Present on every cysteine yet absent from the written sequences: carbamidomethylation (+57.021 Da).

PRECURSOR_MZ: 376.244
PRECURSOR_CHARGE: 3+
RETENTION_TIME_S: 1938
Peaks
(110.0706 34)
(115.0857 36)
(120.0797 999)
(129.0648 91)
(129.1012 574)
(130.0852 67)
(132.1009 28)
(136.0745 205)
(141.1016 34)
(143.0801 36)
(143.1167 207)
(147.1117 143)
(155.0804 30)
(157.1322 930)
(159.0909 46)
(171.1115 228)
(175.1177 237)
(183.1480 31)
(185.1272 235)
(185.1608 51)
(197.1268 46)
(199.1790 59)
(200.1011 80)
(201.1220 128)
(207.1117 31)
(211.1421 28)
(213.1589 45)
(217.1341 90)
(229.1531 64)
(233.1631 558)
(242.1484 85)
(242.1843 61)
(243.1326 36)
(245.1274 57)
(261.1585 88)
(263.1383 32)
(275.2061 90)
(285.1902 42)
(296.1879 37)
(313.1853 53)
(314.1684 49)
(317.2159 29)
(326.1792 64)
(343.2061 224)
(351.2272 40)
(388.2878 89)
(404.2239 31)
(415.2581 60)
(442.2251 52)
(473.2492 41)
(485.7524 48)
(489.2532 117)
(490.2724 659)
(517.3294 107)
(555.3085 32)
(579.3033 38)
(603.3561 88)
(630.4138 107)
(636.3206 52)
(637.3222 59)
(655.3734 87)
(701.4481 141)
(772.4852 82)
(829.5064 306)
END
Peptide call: AILGAALELKK - 50% or AILGAAIELKK - 50%
These differ only by I and L, which have the same mass.
Peak labels for the leading candidate:
147.1117: y1
275.2061: y2
388.2878: y3
517.3294: y4
630.4138: y5
701.4481: y6
351.2272: y6²⁺
772.4852: y7
829.5064: y8
415.2581: y8²⁺
185.1272: b2
129.1012: y1-H2O
130.0852: y1-NH3
157.1322: a2
200.1011: internal GAA
242.1484: internal LGA
313.1853: internal LGAA
314.1684: internal ALE

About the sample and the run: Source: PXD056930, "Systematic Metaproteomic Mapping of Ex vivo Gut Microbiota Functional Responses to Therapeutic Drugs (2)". Digestion was done with trypsin. Mass spectrometer Orbitrap Exploris 480, fragmentation HCD.